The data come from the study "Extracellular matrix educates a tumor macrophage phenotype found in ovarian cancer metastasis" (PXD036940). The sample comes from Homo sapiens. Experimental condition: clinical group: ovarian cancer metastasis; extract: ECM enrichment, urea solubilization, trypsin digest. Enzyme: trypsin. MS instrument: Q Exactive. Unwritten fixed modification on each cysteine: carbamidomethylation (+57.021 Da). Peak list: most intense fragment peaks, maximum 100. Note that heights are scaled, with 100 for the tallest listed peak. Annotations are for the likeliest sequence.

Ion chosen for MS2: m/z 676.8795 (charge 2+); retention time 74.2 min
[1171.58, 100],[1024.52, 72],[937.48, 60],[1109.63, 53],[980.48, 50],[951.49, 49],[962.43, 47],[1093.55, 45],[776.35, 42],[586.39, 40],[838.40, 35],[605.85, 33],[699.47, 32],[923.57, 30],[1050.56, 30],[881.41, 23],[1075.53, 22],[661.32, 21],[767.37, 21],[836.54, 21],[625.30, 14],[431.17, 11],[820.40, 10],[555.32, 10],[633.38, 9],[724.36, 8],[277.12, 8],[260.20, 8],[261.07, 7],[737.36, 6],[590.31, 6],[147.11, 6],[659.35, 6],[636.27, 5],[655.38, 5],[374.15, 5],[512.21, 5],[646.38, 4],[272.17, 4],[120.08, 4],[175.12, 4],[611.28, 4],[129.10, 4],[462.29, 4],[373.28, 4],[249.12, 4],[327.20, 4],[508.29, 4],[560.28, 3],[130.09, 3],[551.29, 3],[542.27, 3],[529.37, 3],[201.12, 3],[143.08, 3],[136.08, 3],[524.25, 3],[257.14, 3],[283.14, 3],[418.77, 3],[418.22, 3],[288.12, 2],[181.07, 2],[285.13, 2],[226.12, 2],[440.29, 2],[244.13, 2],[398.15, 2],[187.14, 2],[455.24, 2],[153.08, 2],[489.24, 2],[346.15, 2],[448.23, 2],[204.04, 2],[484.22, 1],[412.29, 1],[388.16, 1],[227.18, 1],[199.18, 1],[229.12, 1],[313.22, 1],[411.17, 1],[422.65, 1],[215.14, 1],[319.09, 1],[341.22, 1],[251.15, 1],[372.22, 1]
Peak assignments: [(147.11, "y1"), (260.20, "y2"), (373.28, "y3"), (529.37, "y5"), (586.39, "y6"), (699.47, "y7"), (836.54, "y8"), (418.77, "y8++"), (923.57, "y9"), (462.29, "y9++"), (1109.63, "y11"), (555.32, "y11++"), (605.85, "y12++"), (143.08, "b1"), (244.13, "b2"), (767.37, "b7"), (881.41, "b9"), (980.48, "b10"), (1093.55, "b11"), (129.10, "y1-H2O"), (130.09, "y1-NH3"), (226.12, "b2-H2O"), (283.14, "b3-H2O"), (636.27, "b6-H2O"), (288.12, "internal TGE"), (327.20, "internal IGGV"), (411.17, "internal GESH")]
Ranking:
- (carb)-VTGESHIGGVLLK, fairly confident, 85%
- anything else, doubtful, 15%
Molecular formula: C59H101N17O19
Theoretical neutral mass: 1351.7460 Da
Mass error: -1.1 ppm
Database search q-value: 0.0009
From protein: Fermitin family homolog 3 (FERMT3, Q86UX7)
Position in protein: 36-48
Taxon: Homo sapiens